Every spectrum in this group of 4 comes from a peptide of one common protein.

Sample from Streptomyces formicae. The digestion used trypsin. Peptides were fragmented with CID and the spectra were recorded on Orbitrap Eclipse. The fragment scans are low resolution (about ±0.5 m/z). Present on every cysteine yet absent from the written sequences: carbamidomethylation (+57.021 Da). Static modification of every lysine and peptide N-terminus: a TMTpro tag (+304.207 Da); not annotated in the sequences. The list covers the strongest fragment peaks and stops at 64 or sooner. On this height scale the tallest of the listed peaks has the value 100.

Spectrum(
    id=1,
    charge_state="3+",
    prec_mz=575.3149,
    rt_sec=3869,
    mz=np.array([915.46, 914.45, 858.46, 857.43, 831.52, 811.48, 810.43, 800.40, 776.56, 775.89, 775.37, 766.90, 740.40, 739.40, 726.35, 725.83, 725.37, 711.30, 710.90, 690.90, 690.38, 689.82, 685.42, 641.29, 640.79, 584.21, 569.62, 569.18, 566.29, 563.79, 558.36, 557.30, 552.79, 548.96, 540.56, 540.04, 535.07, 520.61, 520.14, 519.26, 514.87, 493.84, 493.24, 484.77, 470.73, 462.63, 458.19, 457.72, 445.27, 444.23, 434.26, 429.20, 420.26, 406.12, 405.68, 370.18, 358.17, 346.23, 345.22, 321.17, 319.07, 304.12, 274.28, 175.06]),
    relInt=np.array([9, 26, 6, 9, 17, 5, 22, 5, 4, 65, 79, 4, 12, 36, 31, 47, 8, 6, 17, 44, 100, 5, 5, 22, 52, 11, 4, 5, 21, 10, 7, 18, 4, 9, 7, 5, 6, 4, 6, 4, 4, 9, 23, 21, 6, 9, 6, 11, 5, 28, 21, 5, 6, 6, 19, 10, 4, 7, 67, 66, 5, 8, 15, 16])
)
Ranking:
* DVGYAGGDQLVAVR 0.99
Ions assigned: y(1) 175.06, y(2) 274.28, y(3) 345.22, b(4)^2+ 370.18, b(5)^2+ 405.68, b(1) 420.26, y(8)^2+ 429.20, b(6)^2+ 434.26, y(4) 444.23, y(4) isotope 445.27, y(9)^2+ 457.72, b(7)^2+ 462.63, y(10)^2+ 493.24, b(2) 519.26, y(5) 557.30, y(11)-NH3^2+ or y(11)-H2O^2+ 566.29, b(9)^2+ 584.21, b(10)^2+ 640.79, y(6) 685.42, b(11)^2+ 690.38, b(12)^2+ 725.83, b(4) 739.40, b(4) isotope 740.40, b(13)^2+ 775.37, y(7) 800.40, b(5) 810.43, b(5) isotope 811.48, y(8) 857.43, y(8) isotope 858.46, y(9) 914.45, y(9) isotope 915.46

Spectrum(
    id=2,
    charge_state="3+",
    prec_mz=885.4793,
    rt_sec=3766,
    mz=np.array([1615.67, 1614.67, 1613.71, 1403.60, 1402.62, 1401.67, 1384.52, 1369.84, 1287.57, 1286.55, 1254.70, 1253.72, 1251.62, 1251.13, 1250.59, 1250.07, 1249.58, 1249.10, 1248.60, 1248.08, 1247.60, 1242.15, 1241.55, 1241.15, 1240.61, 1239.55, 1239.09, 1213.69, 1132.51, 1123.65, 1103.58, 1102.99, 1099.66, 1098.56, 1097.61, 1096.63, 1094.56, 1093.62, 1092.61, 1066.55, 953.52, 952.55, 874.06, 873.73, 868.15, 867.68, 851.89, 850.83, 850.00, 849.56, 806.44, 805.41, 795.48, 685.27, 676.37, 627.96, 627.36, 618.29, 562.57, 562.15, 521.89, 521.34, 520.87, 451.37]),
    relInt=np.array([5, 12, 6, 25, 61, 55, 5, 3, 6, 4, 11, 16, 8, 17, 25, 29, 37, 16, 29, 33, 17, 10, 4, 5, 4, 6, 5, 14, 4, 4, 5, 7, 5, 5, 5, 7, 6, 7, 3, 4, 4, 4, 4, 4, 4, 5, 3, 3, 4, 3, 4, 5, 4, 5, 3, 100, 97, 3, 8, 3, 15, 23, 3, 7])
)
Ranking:
* SGINEFNGYDPDTGKK 0.99
Ions assigned: y(1) 451.37, y(4)^2+ 521.34, y(6)^2+ 627.36, b(4) 676.37, b(5) 805.41, b(6) 952.55, b(7) 1066.55, y(14)^2+ 1103.58, b(8) 1123.65, y(6) 1253.72, y(6) isotope 1254.70, b(9) 1286.55, b(10) 1401.67, b(12) 1613.71

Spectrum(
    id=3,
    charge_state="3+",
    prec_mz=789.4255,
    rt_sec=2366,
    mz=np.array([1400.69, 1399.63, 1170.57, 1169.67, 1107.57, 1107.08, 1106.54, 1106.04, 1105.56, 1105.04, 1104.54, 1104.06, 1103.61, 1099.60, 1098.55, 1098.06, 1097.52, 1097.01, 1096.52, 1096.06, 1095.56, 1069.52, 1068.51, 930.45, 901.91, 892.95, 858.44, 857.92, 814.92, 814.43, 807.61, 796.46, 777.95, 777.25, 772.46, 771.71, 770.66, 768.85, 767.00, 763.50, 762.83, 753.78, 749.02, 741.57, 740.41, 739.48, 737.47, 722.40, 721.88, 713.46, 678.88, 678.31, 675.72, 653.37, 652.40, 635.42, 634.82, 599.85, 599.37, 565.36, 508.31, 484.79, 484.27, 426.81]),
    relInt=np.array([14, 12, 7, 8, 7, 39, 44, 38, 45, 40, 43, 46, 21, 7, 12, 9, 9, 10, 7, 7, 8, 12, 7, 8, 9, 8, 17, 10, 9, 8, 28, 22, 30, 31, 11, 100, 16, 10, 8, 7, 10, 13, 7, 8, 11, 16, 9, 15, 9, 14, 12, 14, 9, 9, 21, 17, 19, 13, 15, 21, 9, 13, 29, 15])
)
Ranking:
* KDDTEASSQGSSGGK 0.99
Ions assigned: b(2)^2+ 426.81, b(3)^2+ 484.27, y(2) 508.31, y(3) 565.36, b(5)^2+ 599.37, b(6)^2+ 634.82, y(4) 652.40, y(4) isotope 653.37, b(7)^2+ 678.31, b(8)^2+ 721.88, b(1) 737.47, y(5) 739.48, y(13)-H2O^2+ 749.02, y(6) 796.46, b(10)^2+ 814.43, b(11)^2+ 858.44, b(12)^2+ 901.91, b(13)^2+ 930.45, b(4) 1068.51, y(9) 1098.55, y(9) isotope 1099.60, y(10) 1169.67, y(10) isotope 1170.57, y(12) 1399.63

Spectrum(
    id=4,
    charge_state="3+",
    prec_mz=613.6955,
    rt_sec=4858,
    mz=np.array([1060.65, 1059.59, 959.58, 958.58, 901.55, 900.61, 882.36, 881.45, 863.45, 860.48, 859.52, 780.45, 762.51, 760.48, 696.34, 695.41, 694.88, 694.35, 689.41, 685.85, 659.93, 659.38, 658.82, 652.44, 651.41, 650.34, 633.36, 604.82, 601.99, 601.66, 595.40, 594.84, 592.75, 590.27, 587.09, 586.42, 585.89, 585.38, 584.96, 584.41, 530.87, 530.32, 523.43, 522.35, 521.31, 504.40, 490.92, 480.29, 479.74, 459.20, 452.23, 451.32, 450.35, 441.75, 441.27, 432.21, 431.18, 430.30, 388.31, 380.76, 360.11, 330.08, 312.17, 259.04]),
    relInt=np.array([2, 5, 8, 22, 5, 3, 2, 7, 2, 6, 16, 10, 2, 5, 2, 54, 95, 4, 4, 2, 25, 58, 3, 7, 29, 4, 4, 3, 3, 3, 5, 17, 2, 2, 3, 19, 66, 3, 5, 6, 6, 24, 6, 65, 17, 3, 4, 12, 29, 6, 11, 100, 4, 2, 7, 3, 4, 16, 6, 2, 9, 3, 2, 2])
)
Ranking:
* DGIVAVVTEEAK 0.99
Ions assigned: b(6)^2+ 430.30, y(5)^2+ 441.27, y(1) 451.32, y(1) isotope 452.23, b(2)-H2O 459.20, b(7)^2+ 479.74, y(6)^2+ 490.92, b(8)-H2O^2+ 521.31, y(2) 522.35, y(2) isotope 523.43, b(8)^2+ 530.32, b(9)-H2O^2+ 585.89, b(3) 590.27, b(9)^2+ 594.84, y(3)-H2O 633.36, y(3) 651.41, y(3) isotope 652.44, b(10)^2+ 659.38, b(4) 689.41, b(11)^2+ 694.88, b(5) 760.48, y(4) 780.45, b(6) 859.52, b(6) isotope 860.48, y(5)-H2O 863.45, y(5) 881.45, y(5) isotope 882.36, b(7) 958.58, b(7) isotope 959.58, b(8) 1059.59, b(8) isotope 1060.65

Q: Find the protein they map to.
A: Pyrrolo-quinoline quinone repeat domain-containing protein (KY5_3345c, A0A291QA52).

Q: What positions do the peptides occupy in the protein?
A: KDDTEASSQGSSGGK (179-193), SGINEFNGYDPDTGKK (259-274), DGIVAVVTEEAK (294-305), DVGYAGGDQLVAVR (383-396).

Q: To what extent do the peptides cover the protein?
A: The peptides cover 57 of the 633 residues, i.e. 9%.